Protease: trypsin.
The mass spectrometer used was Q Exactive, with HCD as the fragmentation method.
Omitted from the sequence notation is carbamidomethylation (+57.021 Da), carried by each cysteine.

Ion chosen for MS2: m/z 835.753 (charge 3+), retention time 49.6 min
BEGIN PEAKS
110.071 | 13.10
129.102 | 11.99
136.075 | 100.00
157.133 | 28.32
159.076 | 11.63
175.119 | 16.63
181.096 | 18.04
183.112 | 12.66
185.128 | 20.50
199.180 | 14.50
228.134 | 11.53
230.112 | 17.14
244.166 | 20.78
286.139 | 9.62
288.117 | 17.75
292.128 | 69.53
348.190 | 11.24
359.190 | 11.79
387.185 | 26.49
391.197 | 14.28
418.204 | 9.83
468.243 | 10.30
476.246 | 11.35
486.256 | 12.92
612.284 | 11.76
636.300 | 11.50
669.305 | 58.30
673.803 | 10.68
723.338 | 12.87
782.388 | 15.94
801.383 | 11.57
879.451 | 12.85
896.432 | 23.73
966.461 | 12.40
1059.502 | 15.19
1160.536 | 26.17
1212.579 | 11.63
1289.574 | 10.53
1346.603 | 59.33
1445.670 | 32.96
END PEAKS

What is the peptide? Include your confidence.
ALYQVVTEGVVGETYNIGGHNER
Assignment confidence: 99%

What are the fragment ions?
110.071 (imm H), 136.075 (imm Y), 157.133 (a2), 175.119 (y1), 185.128 (b2), 228.134 (QV internal), 286.139 (EGV internal), 288.117 (TEG internal), 292.128 (YQ internal), 348.190 (b3), 387.185 (VTEG internal), 391.197 (YQV internal), 418.204 (y3), 476.246 (b4), 612.284 (y5), 636.300 (y11-18^2), 669.305 (y6), 673.803 (y12^2), 723.338 (y13^2), 782.388 (y7), 801.383 (y15^2), 896.432 (y8), 1059.502 (y9), 1160.536 (y10), 1289.574 (y11), 1346.603 (y12), 1445.670 (y13)

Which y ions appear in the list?
y1, y3, y5, y6, y7, y8, y9, y10, y11, y12, y13 and y15.